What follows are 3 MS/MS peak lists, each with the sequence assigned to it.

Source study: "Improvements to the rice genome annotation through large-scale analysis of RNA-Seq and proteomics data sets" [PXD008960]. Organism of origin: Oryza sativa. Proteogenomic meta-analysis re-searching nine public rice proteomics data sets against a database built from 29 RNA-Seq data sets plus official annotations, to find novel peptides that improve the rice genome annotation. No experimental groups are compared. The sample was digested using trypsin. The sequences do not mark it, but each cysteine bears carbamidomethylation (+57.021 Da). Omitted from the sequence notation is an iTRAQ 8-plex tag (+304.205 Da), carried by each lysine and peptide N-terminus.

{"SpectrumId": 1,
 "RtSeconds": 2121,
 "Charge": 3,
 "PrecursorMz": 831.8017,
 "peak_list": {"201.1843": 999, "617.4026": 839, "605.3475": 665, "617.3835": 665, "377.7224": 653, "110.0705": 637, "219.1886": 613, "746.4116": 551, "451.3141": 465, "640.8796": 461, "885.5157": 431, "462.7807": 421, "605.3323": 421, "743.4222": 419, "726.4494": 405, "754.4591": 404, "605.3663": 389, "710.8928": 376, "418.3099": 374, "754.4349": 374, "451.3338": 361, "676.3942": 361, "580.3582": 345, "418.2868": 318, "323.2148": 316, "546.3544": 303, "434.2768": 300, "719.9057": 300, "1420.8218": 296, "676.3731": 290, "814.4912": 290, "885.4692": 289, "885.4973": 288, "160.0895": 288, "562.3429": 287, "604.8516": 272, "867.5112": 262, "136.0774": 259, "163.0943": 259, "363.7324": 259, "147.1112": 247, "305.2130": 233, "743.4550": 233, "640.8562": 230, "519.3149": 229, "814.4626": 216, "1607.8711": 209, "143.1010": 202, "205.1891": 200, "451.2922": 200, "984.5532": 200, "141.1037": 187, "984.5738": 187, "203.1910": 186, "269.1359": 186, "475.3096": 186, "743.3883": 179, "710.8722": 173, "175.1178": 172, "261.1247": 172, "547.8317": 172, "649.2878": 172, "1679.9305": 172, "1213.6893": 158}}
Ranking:
* LGAAHLGLGDAASAVAAYEK: 0.99
Labelled peaks: 110.0705 imm H | 136.0774 imm Y | 305.2130 cleaved tag | 377.7224 b5 2+ | 434.2768 b6 2+ | 451.3141 y1 | 462.7807 b7 2+ | 475.3096 b2 | 519.3149 b8 2+ | 546.3544 b3 | 547.8317 b9 2+ | 562.3429 y2-H2O | 580.3582 y2 | 605.3475 b10 2+ | 617.3835 b4 | 640.8562 b11 2+ | 676.3942 b12 2+ | 710.8928 b13-H2O 2+ | 719.9057 b13 2+ | 726.4494 a5 | 743.4222 y3 | 746.4116 b14-H2O 2+ | 754.4591 b5 | 814.4626 y4 | 885.4973 y5 | 984.5738 y6 | 1213.6893 y9 | 1679.9305 b16

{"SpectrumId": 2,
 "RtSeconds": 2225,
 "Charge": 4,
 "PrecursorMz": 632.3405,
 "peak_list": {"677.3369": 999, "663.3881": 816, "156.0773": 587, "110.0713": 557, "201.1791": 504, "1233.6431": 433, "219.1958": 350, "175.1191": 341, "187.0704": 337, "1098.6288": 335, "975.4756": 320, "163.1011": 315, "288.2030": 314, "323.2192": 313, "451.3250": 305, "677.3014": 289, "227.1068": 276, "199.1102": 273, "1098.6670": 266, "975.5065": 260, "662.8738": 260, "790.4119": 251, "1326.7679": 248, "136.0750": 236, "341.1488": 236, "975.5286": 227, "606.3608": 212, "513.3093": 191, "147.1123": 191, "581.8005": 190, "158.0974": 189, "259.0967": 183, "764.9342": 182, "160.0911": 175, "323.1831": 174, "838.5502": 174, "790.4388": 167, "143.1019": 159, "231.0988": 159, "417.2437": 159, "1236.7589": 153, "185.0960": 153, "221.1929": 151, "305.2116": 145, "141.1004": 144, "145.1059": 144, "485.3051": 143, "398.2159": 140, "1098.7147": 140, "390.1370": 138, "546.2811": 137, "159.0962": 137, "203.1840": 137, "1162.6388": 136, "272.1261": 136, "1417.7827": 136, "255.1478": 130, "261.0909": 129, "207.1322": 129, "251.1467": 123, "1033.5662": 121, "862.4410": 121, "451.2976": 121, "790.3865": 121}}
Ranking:
* KTMEINPENAIMEELR: 0.99
Labelled peaks: 175.1191 y1 | 288.2030 y2 | 305.2116 cleaved tag | 417.2437 y3 | 485.3051 b3 2+ | 546.2811 y4 | 606.3608 b5 2+ | 663.3881 b6 2+ | 677.3369 y5 | 790.4119 y6 | 838.5502 b2 | 975.5065 y8 | 1098.6288 b4

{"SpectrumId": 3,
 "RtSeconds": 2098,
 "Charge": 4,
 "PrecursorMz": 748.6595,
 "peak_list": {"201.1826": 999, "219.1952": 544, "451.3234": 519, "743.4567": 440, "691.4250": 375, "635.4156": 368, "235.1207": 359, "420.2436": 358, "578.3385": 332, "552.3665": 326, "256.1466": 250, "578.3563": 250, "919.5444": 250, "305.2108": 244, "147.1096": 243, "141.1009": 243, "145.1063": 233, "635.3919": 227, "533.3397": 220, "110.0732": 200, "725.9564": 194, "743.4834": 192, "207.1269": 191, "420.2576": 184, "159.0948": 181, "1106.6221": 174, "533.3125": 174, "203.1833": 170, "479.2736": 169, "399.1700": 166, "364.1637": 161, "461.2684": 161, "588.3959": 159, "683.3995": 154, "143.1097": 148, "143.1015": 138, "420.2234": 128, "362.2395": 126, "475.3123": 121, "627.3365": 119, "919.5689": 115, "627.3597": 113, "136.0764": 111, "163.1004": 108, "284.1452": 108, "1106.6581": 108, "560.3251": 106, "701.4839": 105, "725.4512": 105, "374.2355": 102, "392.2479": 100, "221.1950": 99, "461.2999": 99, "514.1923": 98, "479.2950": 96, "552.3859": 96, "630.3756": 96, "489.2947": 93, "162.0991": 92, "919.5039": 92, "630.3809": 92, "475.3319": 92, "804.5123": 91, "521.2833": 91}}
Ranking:
* SSVLLDVKPWDDETDMTK: 0.99
Labelled peaks: 305.2108 cleaved tag | 392.2479 b1 | 451.3234 y1 | 461.2684 b2-H2O | 479.2736 b2 | 514.1923 internal PWDD | 552.3665 y2 | 560.3251 b3-H2O | 578.3385 b3 | 683.3995 y3 | 691.4250 b4 | 725.9564 b8 2+ | 804.5123 b5 | 919.5444 b6